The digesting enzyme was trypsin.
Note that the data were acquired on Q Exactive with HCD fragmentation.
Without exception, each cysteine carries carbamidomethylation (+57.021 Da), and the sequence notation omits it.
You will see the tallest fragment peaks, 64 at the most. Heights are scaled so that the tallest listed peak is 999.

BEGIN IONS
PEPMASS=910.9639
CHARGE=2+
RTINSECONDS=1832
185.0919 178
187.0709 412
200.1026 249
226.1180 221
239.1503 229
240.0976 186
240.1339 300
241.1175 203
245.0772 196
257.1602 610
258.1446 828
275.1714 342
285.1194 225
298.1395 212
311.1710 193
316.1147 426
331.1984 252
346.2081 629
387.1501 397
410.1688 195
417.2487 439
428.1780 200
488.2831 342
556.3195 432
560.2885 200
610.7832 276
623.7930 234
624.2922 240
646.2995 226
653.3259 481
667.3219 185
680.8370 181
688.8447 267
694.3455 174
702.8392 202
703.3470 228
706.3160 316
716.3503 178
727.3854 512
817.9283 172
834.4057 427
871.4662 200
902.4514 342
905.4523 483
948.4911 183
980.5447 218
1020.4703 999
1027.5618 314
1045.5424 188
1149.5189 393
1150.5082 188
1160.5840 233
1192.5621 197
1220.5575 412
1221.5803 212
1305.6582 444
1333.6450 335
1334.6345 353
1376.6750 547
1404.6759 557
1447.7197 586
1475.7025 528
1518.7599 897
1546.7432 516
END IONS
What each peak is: 1020.4703 [b9], 1518.7599 [a15], 258.1446 [y2-NH3], 346.2081 [y3], 257.1602 [y2-H2O], 1447.7197 [a14], 1404.6759 [b13], 1376.6750 [a13], 1475.7025 [b14], 1546.7432 [b15], 905.4523 [b8], 417.2487 [y4], 834.4057 [b7], 316.1147 [b3], 187.0709 [b2], 1220.5575 [b11], 387.1501 [b4], 1149.5189 [b10], 488.2831 [y5], 902.4514 [precursor-NH3++], 275.1714 [y2], 1333.6450 [b12], 706.3160 [b6], 610.7832 [b11++], 200.1026 [AQ internal], 703.3470 [b13++ M+1], 702.8392 [b13++], 1192.5621 [a11], 245.0772 [DE internal], 667.3219 [b12++], 817.9283 [y15++]
ID: ADEAYRKADEALAAAQK
Conf.: 99%
Chemical formula: C77H125N23O28
Calculated mass: 1819.9064 Da
Error: +3.7 ppm
Explained intensity: 62%
Cleavages seen: 13 of 16
Observed mass: 1819.913 Da
Residues the ladder does not order: A1-D2, Y5-R6, Q16-K17